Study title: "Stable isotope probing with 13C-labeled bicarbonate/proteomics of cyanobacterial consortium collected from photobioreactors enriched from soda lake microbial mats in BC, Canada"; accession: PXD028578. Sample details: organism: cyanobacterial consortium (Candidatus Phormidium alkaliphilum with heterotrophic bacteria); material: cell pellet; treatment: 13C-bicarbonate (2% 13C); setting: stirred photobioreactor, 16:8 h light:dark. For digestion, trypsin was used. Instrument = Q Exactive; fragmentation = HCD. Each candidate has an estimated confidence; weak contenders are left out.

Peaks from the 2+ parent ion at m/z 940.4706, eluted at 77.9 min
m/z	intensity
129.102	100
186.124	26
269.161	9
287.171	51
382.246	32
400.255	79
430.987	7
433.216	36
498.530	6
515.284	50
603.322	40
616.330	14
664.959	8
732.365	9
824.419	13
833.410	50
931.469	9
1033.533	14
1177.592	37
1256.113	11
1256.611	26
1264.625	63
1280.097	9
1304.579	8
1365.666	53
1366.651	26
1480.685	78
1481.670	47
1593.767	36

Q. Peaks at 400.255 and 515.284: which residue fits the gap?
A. For a gap of 115.029, the match is aspartate (D), with residue mass 115.027.

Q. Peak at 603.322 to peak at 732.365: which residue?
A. It works out to 129.043, which fits glutamate (E) (residue mass 129.043).

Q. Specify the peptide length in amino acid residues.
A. 19 residues in total.

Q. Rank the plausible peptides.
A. TGKIDTSGSSITEGIGNSR
Reliability: 99%

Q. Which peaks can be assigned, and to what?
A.
- internal GK, 186.124
- b3-H2O, 269.161
- b3, 287.171
- b4-H2O, 382.246
- b4, 400.255
- y4, 433.216
- b5, 515.284
- y6, 603.322
- b6, 616.330
- y7, 732.365
- y8, 833.410
- parent-H2O 2+, 931.469
- y10, 1033.533
- y12, 1177.592
- y13, 1264.625
- y14, 1365.666
- y15, 1480.685
- y16, 1593.767

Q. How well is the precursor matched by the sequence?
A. The expected m/z is 940.4714, making the error -0.9 ppm.

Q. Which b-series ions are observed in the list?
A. b3, b4, b5 and b6.